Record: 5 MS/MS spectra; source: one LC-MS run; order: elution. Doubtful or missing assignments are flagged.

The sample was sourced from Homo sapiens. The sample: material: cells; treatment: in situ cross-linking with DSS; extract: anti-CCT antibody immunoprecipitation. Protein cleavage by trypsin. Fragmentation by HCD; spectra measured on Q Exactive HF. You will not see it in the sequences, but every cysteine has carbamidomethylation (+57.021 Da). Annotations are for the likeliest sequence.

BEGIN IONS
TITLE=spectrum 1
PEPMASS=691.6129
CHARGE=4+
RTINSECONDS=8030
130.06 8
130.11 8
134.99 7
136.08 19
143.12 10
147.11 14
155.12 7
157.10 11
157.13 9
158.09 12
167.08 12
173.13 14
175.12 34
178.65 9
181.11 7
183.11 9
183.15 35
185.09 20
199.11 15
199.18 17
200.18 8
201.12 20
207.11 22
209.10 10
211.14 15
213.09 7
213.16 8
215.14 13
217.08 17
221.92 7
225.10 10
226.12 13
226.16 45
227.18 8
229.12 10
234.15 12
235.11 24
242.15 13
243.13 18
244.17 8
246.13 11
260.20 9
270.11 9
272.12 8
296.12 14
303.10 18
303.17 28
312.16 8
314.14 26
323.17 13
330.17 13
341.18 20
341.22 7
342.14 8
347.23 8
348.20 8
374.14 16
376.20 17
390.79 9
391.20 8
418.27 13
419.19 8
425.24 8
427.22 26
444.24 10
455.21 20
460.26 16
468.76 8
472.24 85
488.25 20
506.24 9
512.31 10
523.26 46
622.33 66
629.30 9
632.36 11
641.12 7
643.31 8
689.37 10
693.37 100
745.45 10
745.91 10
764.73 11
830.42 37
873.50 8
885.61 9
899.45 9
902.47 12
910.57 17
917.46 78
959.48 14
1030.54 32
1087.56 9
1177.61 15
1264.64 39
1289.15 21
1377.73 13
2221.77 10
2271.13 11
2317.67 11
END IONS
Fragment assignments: y1 = 175.12, y11 = 1264.64, y12 = 1377.73, y12(2+) = 689.37, y13(2+) = 745.91, b2 = 213.09, b3 = 314.14, b4 = 427.22, y1-17 = 158.09, b3-18 = 296.12, a2 = 185.09
First choice: DPTLLDNFLDEIIAFQ(+0.98)ADKSIEVR
Estimated confidence: 75%
Other possibilities: none in contention

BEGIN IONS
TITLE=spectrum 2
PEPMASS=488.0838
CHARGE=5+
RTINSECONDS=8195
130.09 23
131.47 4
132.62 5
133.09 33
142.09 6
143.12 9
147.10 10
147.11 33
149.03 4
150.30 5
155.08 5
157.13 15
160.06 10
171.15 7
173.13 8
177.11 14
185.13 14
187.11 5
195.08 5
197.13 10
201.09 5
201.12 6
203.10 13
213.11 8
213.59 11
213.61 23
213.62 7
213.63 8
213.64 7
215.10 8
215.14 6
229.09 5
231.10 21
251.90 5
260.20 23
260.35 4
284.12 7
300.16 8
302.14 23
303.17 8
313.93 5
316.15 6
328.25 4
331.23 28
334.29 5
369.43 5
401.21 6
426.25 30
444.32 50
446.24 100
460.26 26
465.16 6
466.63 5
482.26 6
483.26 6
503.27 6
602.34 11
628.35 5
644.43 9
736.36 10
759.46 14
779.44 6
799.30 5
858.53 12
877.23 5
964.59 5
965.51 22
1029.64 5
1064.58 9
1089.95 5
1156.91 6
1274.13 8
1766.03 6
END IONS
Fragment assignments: y1 = 147.11, y2 = 260.20, y3 = 331.23, y4 = 444.32, y6 = 644.43, y7 = 759.46, y8 = 858.53, b7 = 779.44, b9 = 965.51, b9(2+) = 483.26, b10 = 1064.58, y1-17 = 130.09, internal TEA-18 = 284.12, internal LAD = 300.16, internal TEA = 302.14, internal DSI = 316.15, internal TEAV = 401.21
First choice: TKVHAELADVLTEAVVDSILAIK at M+1
Estimated confidence: 90%
Other possibilities: none in contention

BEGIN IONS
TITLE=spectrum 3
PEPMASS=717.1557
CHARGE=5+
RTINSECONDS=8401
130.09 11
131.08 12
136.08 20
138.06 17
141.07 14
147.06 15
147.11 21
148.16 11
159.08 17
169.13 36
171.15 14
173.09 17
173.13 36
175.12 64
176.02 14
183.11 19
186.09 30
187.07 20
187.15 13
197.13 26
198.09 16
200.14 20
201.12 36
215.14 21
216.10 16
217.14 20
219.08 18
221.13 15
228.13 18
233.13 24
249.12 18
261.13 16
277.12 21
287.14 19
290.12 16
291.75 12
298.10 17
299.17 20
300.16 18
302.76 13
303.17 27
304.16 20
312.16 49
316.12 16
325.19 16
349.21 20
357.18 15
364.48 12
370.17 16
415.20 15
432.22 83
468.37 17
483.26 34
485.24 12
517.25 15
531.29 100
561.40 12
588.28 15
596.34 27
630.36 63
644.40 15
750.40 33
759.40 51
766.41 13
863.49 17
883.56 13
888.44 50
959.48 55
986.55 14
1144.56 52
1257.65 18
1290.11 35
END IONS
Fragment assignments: y1 = 175.12, y2 = 304.16, y3 = 432.22, y4 = 531.29, y5 = 630.36, y6 = 759.40, y7 = 888.44, y8 = 959.48, y10 = 1144.56, y11 = 1257.65, b2 = 159.08, b3 = 216.10, b4 = 287.14, b11 = 986.55, y3-17 = 415.20, b2-18 = 141.07, b3-18 = 198.09, b5-18 = 370.17, b6-18 = 483.26, b7-18 = 596.34, a2 = 131.08, internal AT = 173.09, internal LS-28 = 173.13, internal LS-18 = 183.11, internal AN = 186.09, internal EG = 187.07, internal TI-28 = 187.15, internal TI-18 = 197.13, internal NL-28 = 200.14, internal LS = 201.12, internal TI = 215.14, internal AM(+15.99) = 219.08, internal TF-28 = 221.13, internal NL = 228.13, internal M(+15.99)L-28 = 233.13, internal TF = 249.12, internal M(+15.99)L = 261.13, internal FE = 277.12, internal AAM(+15.99) = 290.12, internal EGE-18 = 298.10, internal LAN = 299.17, internal LEG = 300.16, internal EGE = 316.12, internal NLE = 357.18
First choice: ASGATILSTLANLEGEETFEAAM(+15.99)LGQAEEVVQER at M+1
Estimated confidence: 85%
Other possibilities: none in contention

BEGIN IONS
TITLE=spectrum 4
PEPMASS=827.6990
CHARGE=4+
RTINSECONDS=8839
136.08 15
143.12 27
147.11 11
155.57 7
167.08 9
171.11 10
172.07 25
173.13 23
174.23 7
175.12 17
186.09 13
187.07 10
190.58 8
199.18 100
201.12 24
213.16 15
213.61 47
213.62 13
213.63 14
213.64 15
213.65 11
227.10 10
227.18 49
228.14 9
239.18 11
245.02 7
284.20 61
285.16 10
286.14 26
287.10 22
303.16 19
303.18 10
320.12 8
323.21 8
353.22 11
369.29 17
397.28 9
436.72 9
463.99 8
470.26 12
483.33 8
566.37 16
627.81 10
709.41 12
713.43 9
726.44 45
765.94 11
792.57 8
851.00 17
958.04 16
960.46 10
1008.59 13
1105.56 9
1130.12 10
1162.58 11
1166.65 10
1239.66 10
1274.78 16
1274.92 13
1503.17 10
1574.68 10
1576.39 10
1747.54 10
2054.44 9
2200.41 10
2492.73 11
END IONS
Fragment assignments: y1 = 175.12, y6 = 726.44, y9 = 1105.56, y12(2+) = 709.41, y13(2+) = 765.94, y15(2+) = 851.00, y17(2+) = 958.04, y20(2+) = 1130.12, b2 = 227.18, b3 = 284.20, b4 = 397.28, b11 = 1162.58, a2 = 199.18, a4 = 369.29, internal GIN = 285.16, internal VDA = 286.14, internal NGD = 287.10, internal GDF = 320.12, Imm-Y = 136.08
First choice: IIGINGDFFANMVVDAVLAIKYTDIRGQPR at M+1
Estimated confidence: 55%
Other possibilities: IIGIN(+0.98)GDFFANMVVDAVLAIKYTDIRGQPR (confidence 30%); IIGINGDFFAN(+0.98)MVVDAVLAIKYTDIRGQPR (confidence 5%)
The 1 Da shift has two readings: isotope or deamidation.

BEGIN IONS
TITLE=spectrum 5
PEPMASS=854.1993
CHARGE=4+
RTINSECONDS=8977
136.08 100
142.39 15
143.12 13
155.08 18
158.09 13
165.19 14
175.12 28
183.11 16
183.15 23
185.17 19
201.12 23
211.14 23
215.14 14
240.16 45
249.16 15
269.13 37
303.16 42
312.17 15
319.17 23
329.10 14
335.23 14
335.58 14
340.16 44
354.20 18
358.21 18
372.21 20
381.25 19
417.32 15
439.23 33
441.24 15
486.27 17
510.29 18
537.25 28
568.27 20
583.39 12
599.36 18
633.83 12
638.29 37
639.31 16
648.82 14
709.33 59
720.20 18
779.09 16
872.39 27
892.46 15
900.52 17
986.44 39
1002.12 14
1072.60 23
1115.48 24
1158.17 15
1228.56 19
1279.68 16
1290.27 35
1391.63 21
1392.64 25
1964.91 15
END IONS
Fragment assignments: y1 = 175.12, y3 = 319.17, y5 = 537.25, y5(2+) = 269.13, y6 = 638.29, y7 = 709.33, y8 = 872.39, y9 = 986.44, y10 = 1115.48, y11 = 1228.56, y12 = 1391.63, y1-17 = 158.09, internal PGGGA = 340.16, internal PGGGAV = 439.23, Imm-Y = 136.08, y12+i = 1392.64
First choice: RVLESKSVVPGGGAVEAALSIYLENYATSMGSR at M+2
Estimated confidence: 90%
Other possibilities: none in contention